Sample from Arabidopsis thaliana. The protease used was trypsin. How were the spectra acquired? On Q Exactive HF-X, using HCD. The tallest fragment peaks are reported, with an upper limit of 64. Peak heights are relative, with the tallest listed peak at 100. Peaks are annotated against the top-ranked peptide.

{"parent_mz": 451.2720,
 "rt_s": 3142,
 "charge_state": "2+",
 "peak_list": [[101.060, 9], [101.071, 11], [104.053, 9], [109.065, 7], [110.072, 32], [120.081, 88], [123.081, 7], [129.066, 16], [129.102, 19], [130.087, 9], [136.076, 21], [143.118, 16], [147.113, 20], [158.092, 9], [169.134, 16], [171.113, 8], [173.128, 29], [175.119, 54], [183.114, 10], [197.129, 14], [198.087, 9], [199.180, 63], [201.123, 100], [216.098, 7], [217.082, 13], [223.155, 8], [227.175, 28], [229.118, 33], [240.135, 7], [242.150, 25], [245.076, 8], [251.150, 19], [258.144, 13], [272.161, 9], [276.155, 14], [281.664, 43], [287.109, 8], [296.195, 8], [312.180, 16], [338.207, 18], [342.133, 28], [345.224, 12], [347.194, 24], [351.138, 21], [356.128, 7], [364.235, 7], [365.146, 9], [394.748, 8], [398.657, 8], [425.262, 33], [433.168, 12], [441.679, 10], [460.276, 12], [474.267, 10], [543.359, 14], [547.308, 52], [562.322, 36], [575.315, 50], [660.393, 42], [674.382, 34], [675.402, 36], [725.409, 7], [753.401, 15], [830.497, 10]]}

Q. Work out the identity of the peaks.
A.
m/z 147.113: y1 +K
m/z 276.155: y2 +E
m/z 347.194: y3 +A
m/z 460.276: y4 +L
m/z 547.308: y5 +S
m/z 660.393: y6 +L
m/z 830.497: y8 +GL
m/z 129.066: b2 +AG
m/z 242.150: b3 +L
m/z 129.102: y1-H2O
m/z 130.087: y1-NH3
m/z 258.144: y2-H2O
m/z 101.071: a2

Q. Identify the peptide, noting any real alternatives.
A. AGLLSLAEK [confident, 99%]

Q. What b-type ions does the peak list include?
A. b2 and b3.